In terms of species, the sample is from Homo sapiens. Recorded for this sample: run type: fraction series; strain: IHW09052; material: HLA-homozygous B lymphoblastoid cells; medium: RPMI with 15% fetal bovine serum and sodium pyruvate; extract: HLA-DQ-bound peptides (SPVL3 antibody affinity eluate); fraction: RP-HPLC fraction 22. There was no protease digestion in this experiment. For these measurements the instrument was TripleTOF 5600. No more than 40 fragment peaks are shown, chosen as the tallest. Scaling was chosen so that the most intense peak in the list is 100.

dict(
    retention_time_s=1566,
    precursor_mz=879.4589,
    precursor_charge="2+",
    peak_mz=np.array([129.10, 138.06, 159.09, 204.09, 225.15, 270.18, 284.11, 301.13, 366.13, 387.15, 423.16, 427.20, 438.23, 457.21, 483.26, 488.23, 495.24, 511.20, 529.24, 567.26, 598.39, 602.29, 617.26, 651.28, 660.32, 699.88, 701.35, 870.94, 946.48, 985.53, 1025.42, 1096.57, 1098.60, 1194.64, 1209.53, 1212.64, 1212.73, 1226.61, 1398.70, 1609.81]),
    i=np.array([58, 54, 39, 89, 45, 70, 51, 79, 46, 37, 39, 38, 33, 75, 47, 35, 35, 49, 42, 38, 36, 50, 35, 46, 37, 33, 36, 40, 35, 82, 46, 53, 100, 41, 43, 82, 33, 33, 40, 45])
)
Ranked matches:
#1 VAVVKTSDANINWNNL: 90%
Mods: none
Formula: C77H124N22O25
Explained intensity: 33%
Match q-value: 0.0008
Species: Bos taurus
Measured neutral mass: 1756.903 Da
Explained peaks: 159.09 W immonium; 270.18 b3; 529.24 y4-NH3; 598.39 b6; 660.32 y5; 699.88 b13(2+); 870.94 p-NH3(2+); 985.53 b10; 1098.60 b11; 1194.64 b12-H2O; 1212.64 b12; 1609.81 b15-NH3